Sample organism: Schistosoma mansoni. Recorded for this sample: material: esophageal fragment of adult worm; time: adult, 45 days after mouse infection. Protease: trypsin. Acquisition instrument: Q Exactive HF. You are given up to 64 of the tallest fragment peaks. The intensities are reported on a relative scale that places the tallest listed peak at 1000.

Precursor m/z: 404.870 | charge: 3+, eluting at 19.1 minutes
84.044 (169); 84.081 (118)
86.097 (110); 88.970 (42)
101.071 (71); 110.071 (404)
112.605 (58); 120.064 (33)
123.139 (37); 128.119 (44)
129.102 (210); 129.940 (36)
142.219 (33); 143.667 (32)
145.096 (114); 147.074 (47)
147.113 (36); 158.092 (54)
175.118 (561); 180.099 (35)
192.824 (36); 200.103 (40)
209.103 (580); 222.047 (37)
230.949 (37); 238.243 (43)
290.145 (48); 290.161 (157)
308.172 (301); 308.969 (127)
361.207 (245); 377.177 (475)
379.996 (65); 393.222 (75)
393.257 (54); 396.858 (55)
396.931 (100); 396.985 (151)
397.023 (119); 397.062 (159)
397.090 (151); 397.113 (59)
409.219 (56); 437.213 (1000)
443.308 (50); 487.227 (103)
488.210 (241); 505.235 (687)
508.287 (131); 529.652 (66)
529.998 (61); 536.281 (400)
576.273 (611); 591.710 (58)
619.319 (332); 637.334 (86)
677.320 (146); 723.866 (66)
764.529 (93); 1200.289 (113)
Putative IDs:
1. HAVEVTAQSDR, almost certain, 99%
Modified residues: none | Formula: C49H81N17O19 | Explained intensity: 69% | Cleavages seen: 9 of 10 | Protein: H(+)-transporting two-sector ATPase (A0A3Q0KP48) | Position in protein: 555-565 | Protein's organism: Schistosoma mansoni | Neutral mass: 1211.588 Da | Order taken from the database: H1-A2
Fragment ions:
mz,ion
84.044,E-H2O immonium
101.071,Q immonium
110.071,H immonium
158.092,y1-NH3
175.118,y1
200.103,internal AQ
209.103,b2
290.145,y2
290.161,b3-H2O
308.172,b3
377.177,y3
409.219,a4
437.213,b4
487.227,y4-H2O
488.210,y4-NH3
505.235,y4
508.287,a5
536.281,b5
576.273,y5
619.319,b6-H2O
637.334,b6
677.320,y6